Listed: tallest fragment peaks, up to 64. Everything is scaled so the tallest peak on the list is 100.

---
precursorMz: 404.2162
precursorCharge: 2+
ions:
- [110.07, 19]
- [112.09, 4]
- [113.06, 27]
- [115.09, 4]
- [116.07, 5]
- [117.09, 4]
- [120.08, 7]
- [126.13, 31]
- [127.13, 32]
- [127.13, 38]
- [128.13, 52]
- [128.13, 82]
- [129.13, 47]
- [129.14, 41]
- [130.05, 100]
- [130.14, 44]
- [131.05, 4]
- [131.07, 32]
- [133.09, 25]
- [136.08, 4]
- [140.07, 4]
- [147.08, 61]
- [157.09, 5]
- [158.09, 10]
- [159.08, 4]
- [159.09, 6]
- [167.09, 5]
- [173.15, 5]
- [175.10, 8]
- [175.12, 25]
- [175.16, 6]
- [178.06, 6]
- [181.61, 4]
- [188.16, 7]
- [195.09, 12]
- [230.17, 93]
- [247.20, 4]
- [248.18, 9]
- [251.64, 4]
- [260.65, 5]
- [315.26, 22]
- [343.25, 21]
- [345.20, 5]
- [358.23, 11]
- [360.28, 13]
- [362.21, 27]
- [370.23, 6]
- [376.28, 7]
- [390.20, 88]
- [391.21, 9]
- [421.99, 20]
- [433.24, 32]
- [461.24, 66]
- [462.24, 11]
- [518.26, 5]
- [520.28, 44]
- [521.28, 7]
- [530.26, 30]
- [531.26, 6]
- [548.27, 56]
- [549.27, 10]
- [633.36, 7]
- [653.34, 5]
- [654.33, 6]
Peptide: EM[+15.9949]IASLK [0.45]
Neutral mass: 806.418 Da
Explained peaks: 147.08 -> y1 | 362.21 -> a3 | 390.20 -> b3 | 391.21 -> b3 iso1 | 461.24 -> b4 | 462.24 -> b4 iso1 | 530.26 -> b5-H2O | 548.27 -> b5 | 549.27 -> b5 iso1

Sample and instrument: In terms of species, the sample is from Mus musculus. Experimental condition: strain: C57BL/6J; material: pancreatic islets. Expect fragment mass errors of up to 0.5 m/z.